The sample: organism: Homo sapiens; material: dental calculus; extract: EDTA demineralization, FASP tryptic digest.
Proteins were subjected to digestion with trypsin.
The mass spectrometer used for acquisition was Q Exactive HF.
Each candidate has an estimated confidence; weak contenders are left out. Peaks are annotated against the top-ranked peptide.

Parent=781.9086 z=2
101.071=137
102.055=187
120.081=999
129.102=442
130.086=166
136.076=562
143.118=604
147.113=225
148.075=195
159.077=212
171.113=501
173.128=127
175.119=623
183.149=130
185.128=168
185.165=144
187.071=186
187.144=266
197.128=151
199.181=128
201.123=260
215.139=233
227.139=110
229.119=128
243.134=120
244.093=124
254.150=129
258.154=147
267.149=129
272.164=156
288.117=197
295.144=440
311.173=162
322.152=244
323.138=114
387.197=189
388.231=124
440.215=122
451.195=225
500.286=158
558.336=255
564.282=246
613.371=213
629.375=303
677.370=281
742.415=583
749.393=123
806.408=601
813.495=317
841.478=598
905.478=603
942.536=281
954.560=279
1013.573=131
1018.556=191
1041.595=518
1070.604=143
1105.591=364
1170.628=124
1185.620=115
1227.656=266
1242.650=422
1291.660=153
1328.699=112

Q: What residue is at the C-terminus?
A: R, arginine.

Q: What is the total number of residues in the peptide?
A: Number of residues: 14.

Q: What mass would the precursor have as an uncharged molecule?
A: 1561.803 Da [(m/z − 1.00728) × 2].

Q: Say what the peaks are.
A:
175.12	y_1 +R
322.15	y_2 +M[+15.9949]
451.20	y_3 +E
564.28	y_4 +L
677.37	y_5 +L
806.41	y_6 +E
905.48	y_7 +V
1018.56	y_8 +L
1105.59	y_9 +S
1291.66	y_11 +GE
171.11	b_2 +GL
272.16	b_3 +T
387.20	y_3-CH4SO
500.29	y_4-CH4SO
613.37	y_5-CH4SO
841.48	y_7-CH4SO
954.56	y_8-CH4SO
1041.60	y_9-CH4SO
1227.66	y_11-CH4SO
1328.70	y_12-CH4SO
254.15	b_3-H2O
311.17	b_4-H2O
440.22	b_5-H2O
143.12	a_2
288.12	internal TGE
102.06	imm E

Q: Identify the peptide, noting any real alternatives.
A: GLTGESLVELLEM[+15.9949]R, probability 0.99

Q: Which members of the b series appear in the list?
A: b2 and b3.